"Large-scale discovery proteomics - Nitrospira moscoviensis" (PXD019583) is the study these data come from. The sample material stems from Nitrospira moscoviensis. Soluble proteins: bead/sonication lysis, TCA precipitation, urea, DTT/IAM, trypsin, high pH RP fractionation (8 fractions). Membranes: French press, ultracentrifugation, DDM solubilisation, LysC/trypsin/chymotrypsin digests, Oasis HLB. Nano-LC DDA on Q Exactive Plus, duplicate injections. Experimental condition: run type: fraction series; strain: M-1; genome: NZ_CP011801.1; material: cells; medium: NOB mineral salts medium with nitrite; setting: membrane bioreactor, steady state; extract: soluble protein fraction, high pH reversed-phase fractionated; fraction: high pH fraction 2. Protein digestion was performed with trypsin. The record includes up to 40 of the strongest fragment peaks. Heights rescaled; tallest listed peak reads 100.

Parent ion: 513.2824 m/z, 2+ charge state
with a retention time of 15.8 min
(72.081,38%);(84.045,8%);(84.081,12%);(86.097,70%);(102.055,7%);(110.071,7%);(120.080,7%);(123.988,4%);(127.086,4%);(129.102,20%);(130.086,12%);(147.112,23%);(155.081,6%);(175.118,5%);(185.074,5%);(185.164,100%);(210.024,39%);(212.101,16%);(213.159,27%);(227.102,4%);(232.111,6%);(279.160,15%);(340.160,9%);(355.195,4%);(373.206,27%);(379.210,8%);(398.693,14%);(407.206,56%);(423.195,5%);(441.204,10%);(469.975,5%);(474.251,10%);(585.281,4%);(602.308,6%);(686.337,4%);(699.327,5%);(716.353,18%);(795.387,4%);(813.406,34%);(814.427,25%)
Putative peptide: LVPNQTPEK (confidence 99%)
Mods: none
Chemical formula: C45H76N12O15
Calculated monoisotopic mass: 1024.5553 Da
Explained intensity: 79%
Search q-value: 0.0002
Protein: Putative Peptidase M20 (NITMOv2_4593, A0A0K2GJ51)
Protein positions: 329-337
Species: Nitrospira moscoviensis
Stretches of unproven order: L1-V2, P7-E8
Ion assignments: 72.081 = immonium V; 84.045 = immonium E-H2O; 84.081 = immonium K-NH3; 86.097 = immonium L/I; 102.055 = immonium E; 129.102 = y1-H2O+; 130.086 = y1-NH3+; 147.112 = y1+; 185.164 = a2+; 212.101 = int(PN); 213.159 = b2+; 227.102 = int(PE); 340.160 = int(PNQ); 355.195 = y3-H2O+; 373.206 = y3+; 398.693 = y7-NH3++; 407.206 = y7++; 441.204 = int(PNQT); 474.251 = y4+; 585.281 = y5-NH3+; 602.308 = y5+; 699.327 = y6-NH3+; 716.353 = y6+; 795.387 = y7-H2O+; 813.406 = y7+